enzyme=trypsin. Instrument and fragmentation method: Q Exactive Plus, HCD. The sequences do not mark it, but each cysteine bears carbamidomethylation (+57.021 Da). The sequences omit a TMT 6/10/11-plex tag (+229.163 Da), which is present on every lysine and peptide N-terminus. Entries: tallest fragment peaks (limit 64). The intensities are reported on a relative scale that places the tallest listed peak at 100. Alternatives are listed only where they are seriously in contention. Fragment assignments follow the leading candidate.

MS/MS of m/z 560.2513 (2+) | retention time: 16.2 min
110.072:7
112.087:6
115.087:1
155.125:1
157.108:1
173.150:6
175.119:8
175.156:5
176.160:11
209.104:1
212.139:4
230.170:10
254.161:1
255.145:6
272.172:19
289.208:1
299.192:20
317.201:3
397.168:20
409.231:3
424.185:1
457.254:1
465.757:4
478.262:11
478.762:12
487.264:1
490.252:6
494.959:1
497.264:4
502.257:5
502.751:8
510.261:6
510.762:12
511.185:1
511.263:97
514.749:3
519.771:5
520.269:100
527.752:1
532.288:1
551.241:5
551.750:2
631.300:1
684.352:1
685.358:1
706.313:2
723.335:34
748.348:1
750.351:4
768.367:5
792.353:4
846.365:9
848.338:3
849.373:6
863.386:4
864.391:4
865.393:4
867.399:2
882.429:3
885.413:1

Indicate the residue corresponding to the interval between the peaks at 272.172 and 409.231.
Peak-to-peak difference 137.059; matches histidine (H), residue mass 137.059.

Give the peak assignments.
y(1) = 175.119, y(2) = 272.172, y(3) = 409.231, y(6) = 723.335, b(1) = 397.168, b(3) = 551.241, b(5) = 848.338, y(1)-H2O = 157.108, y(2)-H2O = 254.161, y(2)-NH3 = 255.145, y(6)-NH3 = 706.313, b(5)-H3PO4 = 750.351, precursor-H3PO4(2+) = 511.263, Imm-H = 110.072, Imm-R-NH3 = 112.087, intact tag = 230.170

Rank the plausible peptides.
S[Phospho]PGCHPR, probability 99%

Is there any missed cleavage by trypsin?
Zero missed sites.

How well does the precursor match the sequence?
The deviation from the calculated m/z of 560.2520 is -1.3 ppm.

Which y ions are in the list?
y1, y2, y3 and y6.

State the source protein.
Zinc finger protein 768 (Znf768, Q8R0T2), residues 128 to 134 (other genes whose proteins hold it: 1).